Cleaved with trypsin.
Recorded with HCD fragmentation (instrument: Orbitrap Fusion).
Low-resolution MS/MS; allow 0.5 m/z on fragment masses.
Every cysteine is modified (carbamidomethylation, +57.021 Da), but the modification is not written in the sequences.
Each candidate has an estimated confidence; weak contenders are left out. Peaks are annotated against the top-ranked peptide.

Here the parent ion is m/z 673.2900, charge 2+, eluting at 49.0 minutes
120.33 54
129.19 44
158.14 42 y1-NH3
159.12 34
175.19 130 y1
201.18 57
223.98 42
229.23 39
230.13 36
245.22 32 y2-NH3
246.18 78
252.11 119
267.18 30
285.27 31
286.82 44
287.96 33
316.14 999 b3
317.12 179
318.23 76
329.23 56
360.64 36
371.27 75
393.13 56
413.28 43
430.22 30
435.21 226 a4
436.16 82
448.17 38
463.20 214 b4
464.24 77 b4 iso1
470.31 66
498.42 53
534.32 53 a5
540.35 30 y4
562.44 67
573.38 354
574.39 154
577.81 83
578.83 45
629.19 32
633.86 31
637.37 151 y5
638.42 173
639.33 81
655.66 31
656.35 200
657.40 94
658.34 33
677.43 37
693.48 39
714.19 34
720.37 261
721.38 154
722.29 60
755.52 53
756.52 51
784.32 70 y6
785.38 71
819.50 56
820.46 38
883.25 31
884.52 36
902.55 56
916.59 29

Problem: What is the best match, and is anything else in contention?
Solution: [Gln->pyro-Glu]-QGM[Oxidation]FVM[Oxidation]PFMSR
ID confidence: 99%

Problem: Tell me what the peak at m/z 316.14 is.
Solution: Ion b3 is the peak at m/z 316.14: the first 3 residues (QGM), charge 1+.

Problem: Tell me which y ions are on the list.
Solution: y1, y4, y5 and y6.

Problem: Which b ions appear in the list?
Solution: b3 and b4.

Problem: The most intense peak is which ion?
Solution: You are looking at b3 at m/z 316.14, which corresponds to the first 3 residues (QGM), charge 1+.